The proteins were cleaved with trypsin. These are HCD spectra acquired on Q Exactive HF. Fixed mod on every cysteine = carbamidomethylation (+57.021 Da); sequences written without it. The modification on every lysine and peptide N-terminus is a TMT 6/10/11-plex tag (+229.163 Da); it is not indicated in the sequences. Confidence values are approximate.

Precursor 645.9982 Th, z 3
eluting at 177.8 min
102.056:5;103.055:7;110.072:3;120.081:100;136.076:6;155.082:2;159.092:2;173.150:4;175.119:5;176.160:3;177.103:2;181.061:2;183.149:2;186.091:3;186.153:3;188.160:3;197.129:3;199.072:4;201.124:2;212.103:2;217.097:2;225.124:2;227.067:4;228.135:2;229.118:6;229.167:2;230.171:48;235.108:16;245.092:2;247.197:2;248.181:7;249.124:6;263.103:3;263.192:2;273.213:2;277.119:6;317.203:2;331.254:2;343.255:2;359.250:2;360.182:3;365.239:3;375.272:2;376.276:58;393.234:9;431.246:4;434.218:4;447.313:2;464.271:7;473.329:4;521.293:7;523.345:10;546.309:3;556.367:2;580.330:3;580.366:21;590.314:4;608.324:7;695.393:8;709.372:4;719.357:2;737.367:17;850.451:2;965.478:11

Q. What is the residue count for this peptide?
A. Length: 13 residues.

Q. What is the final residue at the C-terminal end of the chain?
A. Lysine, written K.

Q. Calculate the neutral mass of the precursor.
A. Applying (m/z − 1.00728) × 3 yields 1934.973 Da.

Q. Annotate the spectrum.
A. {"376.276": "y1", "523.345": "y2", "580.366": "y3", "695.393": "y4", "393.234": "b1", "464.271": "b2", "521.293": "b3", "608.324": "b4", "737.367": "b5", "850.451": "b6", "965.478": "b7", "359.250": "y1-NH3", "590.314": "b4-H2O", "719.357": "b5-H2O", "365.239": "a1", "580.330": "a4", "709.372": "a5", "201.124": "internal-LD-CO", "229.118": "internal-LD", "235.108": "internal-DF-CO", "249.124": "internal-FE-CO", "263.103": "internal-DF", "277.119": "internal-FE", "102.056": "imm(E)", "120.081": "imm(F)", "136.076": "imm(Y)", "230.171": "whole tag"}

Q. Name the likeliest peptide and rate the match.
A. YAGSELDFEDGFK, 99%

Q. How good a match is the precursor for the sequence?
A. The m/z should be 645.9962 in theory, so the error is +3.1 ppm.